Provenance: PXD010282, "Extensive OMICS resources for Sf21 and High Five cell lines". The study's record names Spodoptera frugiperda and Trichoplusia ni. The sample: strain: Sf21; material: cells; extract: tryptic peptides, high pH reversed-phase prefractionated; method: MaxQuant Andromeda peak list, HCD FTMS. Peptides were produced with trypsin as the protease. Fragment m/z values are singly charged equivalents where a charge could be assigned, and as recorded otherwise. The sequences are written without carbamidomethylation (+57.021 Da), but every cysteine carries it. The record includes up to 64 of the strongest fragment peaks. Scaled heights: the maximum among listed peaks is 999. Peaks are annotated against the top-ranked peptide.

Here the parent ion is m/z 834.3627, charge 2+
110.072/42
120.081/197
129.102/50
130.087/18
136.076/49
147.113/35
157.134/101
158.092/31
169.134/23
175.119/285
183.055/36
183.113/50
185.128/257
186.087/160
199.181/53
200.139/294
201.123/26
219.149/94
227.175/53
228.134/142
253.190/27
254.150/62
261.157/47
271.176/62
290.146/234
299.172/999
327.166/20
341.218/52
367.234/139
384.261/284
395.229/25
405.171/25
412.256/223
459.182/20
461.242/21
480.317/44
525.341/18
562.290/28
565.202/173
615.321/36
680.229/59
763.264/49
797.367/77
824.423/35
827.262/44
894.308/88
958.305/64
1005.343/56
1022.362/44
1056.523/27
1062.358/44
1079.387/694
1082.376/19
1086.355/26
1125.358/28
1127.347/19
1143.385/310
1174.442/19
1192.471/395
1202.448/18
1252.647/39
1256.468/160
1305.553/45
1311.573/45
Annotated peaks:
- 175.119: y1 +R
- 290.146: y2 +D
- 405.171: y3 +D
- 565.202: y4 +C
- 680.229: y5 +D
- 827.262: y6 +M(ox)
- 958.305: y7 +M
- 1086.355: y8 +Q
- 1143.385: y9 +G
- 1256.468: y10 +I
- 185.128: b2 +IA
- 299.172: b3 +N
- 412.256: b4 +I
- 525.341: b5 +I
- 158.092: y1-17
- 763.264: y6-64
- 894.308: y7-64
- 1022.362: y8-64
- 1079.387: y9-64
- 1192.471: y10-64
- 1305.553: y11-64
- 395.229: b4-17
- 824.423: b8-17
- 157.134: a2
- 271.176: a3
- 384.261: a4
- 186.087: int(AN)
- 199.181: int(II-28)
- 200.139: int(NI-28)
- 227.175: int(II)
- 228.134: int(NI)
- 341.218: int(NII)
Best candidate: IANIIGQMM(ox)DCDDR
Estimated probability: 95%
PTMs: oxidation on M9; Molecular formula: C65H110N20O25S3; Explained intensity: 79%; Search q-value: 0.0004; Precursor neutral mass: 1666.711 Da; Residues the ladder does not order: I1-A2